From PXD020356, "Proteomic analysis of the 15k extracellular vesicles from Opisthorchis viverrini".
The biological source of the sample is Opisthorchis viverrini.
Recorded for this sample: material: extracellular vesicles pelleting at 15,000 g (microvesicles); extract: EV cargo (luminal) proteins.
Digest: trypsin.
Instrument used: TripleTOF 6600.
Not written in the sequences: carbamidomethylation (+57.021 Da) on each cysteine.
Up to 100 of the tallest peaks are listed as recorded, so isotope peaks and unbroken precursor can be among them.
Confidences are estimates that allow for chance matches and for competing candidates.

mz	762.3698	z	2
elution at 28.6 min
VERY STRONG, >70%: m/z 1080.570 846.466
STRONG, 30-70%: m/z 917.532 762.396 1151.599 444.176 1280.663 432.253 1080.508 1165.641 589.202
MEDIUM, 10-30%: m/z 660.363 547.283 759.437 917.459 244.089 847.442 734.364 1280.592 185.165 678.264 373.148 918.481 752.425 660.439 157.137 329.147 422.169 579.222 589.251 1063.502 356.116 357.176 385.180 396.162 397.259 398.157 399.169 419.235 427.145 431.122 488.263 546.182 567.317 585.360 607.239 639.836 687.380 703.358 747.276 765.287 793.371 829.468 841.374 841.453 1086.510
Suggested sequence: DQEAYASVIDGLSR
Estimated probability: 0.99
Error: -0.9 ppm
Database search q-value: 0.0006
Order not fixed by the main ion series: D1-Q2, G11-R14
Fragment assignments:
1080.570	y10
846.466	y8
1151.599	y11
444.176	b4
1280.663	y12
432.253	y4
660.363	y6
547.283	y5
759.437	y7
244.089	b2
678.264	b6
329.147	QEA internal
427.145	b4-NH3
607.239	b5